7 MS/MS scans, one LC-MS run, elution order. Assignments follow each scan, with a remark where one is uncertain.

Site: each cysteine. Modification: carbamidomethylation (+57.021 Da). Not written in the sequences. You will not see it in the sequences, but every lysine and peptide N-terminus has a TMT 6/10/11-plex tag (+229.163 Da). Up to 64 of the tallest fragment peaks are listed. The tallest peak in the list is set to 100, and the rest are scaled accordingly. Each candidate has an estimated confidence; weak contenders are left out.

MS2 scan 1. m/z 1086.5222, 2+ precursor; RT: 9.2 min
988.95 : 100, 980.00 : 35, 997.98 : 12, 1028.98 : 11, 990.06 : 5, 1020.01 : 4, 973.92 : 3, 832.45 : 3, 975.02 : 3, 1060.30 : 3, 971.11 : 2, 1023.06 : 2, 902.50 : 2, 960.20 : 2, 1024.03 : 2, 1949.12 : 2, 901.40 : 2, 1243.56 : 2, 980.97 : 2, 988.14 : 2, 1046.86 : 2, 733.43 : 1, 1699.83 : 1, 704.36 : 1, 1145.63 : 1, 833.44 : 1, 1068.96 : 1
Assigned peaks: 733.43 [y_2] | 901.40 [b_6-H3PO4] | 988.95 [y_5-H3PO4] | 990.06 [y_5-H3PO4 iso1]
First choice: SEEEQS[+79.9663]SS[+79.9663]SVKK
Match probability: 25%
Could also be: SEEEQSSS[+79.9663]S[+79.9663]VKK, 20%; SEEEQSS[+79.9663]SS[+79.9663]VKK, 10%; SEEEQS[+79.9663]S[+79.9663]SSVKK, 10%
Positional isomers that this scan does not fully resolve.

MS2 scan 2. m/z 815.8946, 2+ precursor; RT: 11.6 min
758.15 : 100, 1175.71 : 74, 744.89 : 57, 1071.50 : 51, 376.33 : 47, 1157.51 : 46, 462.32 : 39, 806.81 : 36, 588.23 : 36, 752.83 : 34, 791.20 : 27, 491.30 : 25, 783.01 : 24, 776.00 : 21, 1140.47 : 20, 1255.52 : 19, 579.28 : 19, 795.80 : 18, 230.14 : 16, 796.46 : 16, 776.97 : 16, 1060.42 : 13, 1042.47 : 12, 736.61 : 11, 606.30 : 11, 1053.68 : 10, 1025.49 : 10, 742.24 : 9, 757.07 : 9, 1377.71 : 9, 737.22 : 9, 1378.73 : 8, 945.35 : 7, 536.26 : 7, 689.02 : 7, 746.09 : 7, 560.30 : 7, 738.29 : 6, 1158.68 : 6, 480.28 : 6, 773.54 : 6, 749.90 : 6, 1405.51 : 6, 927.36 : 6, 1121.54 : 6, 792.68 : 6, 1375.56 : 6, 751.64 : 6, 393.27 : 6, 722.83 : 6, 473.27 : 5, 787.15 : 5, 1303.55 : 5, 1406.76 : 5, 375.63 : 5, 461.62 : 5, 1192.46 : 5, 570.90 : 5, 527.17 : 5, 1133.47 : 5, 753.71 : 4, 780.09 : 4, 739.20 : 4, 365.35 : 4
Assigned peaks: 365.35 [a_1] | 376.33 [y_1] | 393.27 [b_1] | 462.32 [b_2-H3PO4] | 473.27 [y_2-H2O] | 491.30 [y_2] | 536.26 [y_7^2+] | 560.30 [b_2] | 579.28 [b_8-H3PO4^2+] | 606.30 [y_3] | 806.81 [precursor-H2O^2+] | 927.36 [b_6-H3PO4] | 1025.49 [b_6] | 1042.47 [b_7-H3PO4] | 1071.50 [y_7] | 1140.47 [b_7] | 1157.51 [b_8-H3PO4] | 1158.68 [b_8-H3PO4 iso1] | 1255.52 [b_8]
First choice: YS[+79.9663]PPRDDDK
Match probability: 99%

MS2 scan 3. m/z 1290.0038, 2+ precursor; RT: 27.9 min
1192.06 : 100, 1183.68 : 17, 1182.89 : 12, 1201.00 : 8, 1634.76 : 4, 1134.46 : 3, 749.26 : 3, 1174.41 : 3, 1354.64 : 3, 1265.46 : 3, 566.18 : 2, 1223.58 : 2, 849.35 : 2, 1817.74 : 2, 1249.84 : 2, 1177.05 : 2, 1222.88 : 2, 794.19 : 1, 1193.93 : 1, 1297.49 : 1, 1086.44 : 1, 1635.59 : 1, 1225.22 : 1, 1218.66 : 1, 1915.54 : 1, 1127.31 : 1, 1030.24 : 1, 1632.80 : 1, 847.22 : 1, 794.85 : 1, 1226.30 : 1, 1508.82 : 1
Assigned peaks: 566.18 [y_6] | 749.26 [y_9-H3PO4] | 847.22 [y_9] | 849.35 [b_6] | 1030.24 [y_12-H3PO4] | 1127.31 [y_13-H3PO4] | 1134.46 [b_10] | 1265.46 [y_14-NH3] | 1297.49 [b_11] | 1354.64 [b_12] | 1634.76 [b_16-H3PO4] | 1635.59 [b_16-H3PO4 iso1]
First choice: NMGGPYGGGNYGPGGS[+79.9663]GGS[+79.9663]GGYGGR
Match probability: 90%

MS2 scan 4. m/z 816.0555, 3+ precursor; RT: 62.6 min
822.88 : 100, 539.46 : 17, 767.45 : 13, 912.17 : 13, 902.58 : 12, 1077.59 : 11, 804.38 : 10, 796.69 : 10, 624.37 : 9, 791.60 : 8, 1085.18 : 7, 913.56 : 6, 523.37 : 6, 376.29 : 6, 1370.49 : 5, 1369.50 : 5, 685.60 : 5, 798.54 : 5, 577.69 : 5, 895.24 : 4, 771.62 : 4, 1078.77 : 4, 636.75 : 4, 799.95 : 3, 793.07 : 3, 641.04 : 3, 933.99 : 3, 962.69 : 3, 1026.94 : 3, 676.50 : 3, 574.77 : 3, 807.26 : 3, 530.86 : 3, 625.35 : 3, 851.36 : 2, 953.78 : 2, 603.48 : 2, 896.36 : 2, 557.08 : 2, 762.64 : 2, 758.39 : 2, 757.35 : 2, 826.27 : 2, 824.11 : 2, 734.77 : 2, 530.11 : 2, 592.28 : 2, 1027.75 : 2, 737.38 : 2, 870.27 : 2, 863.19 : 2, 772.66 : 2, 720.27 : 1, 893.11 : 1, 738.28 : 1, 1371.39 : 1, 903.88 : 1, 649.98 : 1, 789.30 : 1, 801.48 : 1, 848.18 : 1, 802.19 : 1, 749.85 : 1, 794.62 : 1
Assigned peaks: 376.29 [y_1] | 523.37 [y_2] | 539.46 [y_7^2+] | 574.77 [y_8^2+] | 577.69 [b_9^2+] | 603.48 [y_9^2+] | 624.37 [y_3] | 625.35 [y_3 iso1] | 767.45 [y_13^2+] | 798.54 [b_14^2+] | 912.17 [b_16^2+] | 913.56 [b_17-H3PO4^2+] | 1026.94 [b_18-H2O^2+] | 1077.59 [y_7] | 1078.77 [y_7 iso1] | 1369.50 [b_12] | 1370.49 [b_12 iso1]
First choice: S[+79.9663]QDADSPGSSGAPENLTFK
Match probability: 60%
Could also be: SQDADS[+79.9663]PGSSGAPENLTFK, 35%
Positional isomers that this scan does not fully resolve.

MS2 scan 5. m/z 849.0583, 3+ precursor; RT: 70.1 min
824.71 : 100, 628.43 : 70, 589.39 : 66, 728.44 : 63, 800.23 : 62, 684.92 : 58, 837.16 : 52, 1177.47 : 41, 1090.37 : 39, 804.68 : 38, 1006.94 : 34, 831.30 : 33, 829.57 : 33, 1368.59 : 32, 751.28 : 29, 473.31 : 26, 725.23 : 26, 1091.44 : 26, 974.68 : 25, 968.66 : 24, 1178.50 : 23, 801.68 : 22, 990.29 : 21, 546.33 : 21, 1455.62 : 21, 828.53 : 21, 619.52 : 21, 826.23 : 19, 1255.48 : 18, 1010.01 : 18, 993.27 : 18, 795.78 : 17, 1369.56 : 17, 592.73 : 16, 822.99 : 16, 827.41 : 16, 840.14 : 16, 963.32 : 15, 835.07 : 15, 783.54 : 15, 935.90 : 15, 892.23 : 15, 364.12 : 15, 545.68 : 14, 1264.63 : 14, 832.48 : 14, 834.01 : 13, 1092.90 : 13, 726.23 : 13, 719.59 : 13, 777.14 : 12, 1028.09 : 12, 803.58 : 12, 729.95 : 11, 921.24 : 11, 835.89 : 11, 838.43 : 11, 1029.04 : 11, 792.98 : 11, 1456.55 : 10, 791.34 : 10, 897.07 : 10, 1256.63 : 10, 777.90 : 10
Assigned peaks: 545.68 [y_10^2+] | 589.39 [y_11^2+] | 628.43 [y_6] | 684.92 [b_11^2+] | 725.23 [y_7] | 726.23 [y_7 iso1] | 728.44 [b_12^2+] | 777.14 [b_13^2+ or b_6] | 803.58 [y_15^2+] | 892.23 [y_8] | 993.27 [y_9] | 1090.37 [y_10] | 1091.44 [y_10 iso1] | 1092.90 [b_19^2+] | 1177.47 [y_11] | 1178.50 [y_11 iso1] | 1255.48 [b_10] | 1256.63 [b_10 iso1] | 1368.59 [b_11] | 1369.56 [b_11 iso1] | 1455.62 [b_12] | 1456.55 [b_12 iso1]
First choice: GSDNSSYDEALSPTS[+79.9663]PGPLSVR
Match probability: 85%

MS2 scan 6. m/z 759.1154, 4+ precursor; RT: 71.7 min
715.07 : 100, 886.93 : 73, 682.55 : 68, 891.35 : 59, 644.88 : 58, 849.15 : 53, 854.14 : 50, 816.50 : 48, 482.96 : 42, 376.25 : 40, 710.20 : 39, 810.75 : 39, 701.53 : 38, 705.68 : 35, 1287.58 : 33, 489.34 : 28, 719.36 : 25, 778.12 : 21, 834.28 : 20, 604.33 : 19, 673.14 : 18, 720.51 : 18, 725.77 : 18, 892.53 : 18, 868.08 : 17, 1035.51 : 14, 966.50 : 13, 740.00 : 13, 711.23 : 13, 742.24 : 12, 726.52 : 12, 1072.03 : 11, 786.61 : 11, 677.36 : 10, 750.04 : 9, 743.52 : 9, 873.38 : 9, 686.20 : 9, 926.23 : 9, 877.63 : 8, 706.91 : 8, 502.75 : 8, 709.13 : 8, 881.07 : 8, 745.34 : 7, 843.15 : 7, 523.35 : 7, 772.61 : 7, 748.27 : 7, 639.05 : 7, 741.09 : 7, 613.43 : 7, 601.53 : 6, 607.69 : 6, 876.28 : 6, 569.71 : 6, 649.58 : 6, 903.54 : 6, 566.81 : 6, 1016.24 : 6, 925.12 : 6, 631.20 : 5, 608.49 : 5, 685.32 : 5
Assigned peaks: 376.25 [y_1] | 482.96 [b_6^2+] | 489.34 [y_2] | 502.75 [y_7^2+] | 566.81 [y_8^2+] | 604.33 [y_3] | 613.43 [b_4-H3PO4] | 677.36 [b_16^3+] | 701.53 [b_11^2+] | 715.07 [b_17^3+] | 719.36 [y_4] | 786.61 [b_13^2+] | 810.75 [b_20^3+] | 834.28 [y_5] | 849.15 [b_21^3+] | 854.14 [b_22-H3PO4^3+] | 868.08 [b_14^2+] | 873.38 [y_6-H2O] | 886.93 [b_22^3+] | 891.35 [y_6] | 892.53 [y_6 iso1] | 966.50 [b_16-H3PO4^2+] | 1035.51 [y_17^2+] | 1072.03 [b_17^2+] | 1287.58 [b_9]
First choice: RGTS[+79.9663]PRPPEGGLGYS[+79.9663]QLGDDDLK
Match probability: 80%
Could also be: RGT[+79.9663]SPRPPEGGLGYS[+79.9663]QLGDDDLK, 10%; RGTS[+79.9663]PRPPEGGLGY[+79.9663]SQLGDDDLK, 5%
Positional isomers that this scan does not fully resolve.

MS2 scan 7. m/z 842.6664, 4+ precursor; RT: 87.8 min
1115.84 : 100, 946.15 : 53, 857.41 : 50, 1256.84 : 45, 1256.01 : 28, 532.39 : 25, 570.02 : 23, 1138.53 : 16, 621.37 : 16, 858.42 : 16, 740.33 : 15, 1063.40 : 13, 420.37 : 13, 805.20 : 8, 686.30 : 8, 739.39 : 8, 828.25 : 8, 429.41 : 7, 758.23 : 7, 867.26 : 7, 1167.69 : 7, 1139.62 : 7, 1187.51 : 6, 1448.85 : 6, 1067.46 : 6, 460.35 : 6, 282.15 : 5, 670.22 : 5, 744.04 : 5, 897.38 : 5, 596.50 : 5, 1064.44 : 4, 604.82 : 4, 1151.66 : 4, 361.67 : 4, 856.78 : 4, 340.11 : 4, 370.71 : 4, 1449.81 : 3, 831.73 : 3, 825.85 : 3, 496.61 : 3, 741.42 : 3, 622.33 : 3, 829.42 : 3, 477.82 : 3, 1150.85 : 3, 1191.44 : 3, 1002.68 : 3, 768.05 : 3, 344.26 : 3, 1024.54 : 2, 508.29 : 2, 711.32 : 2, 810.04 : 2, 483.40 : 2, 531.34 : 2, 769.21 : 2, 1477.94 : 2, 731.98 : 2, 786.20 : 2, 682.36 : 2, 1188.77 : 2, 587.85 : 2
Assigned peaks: 344.26 [b_1] | 532.39 [y_9^2+] | 570.02 [b_9^2+ or b_3] | 686.30 [y_6] | 711.32 [y_12^2+] | 739.39 [b_12^2+] | 740.33 [b_5-H2O] | 741.42 [b_5-H2O iso1] | 758.23 [b_5] | 805.20 [y_14^2+] | 857.41 [b_6] | 858.42 [b_6 iso1] | 867.26 [y_7] | 946.15 [y_17^2+] | 1024.54 [b_18^2+] | 1063.40 [y_9] | 1064.44 [y_9 iso1] | 1067.46 [b_8] | 1115.84 [y_20^2+] | 1138.53 [b_9] | 1139.62 [b_9 iso1] | 1150.85 [y_21^2+] | 1191.44 [y_10] | 1256.01 [y_23^2+] | 1256.84 [y_24-H3PO4^2+]
First choice: NPESTVPIAPELPPSTSTEQPVT[+79.9663]PEPTSR
Match probability: 98%

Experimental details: The sample was obtained from Homo sapiens. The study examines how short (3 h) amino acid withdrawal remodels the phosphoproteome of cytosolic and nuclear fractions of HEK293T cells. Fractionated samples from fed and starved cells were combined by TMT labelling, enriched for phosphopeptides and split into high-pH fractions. Sample conditions: strain: HEK293T; material: cells; extract: phosphopeptide enrichment (Fe-NTA); fraction: 4. Peptides were produced with trypsin as the protease. MS instrument: Orbitrap Fusion Lumos | fragmentation: CID. The fragment scans are low resolution (about ±0.5 m/z).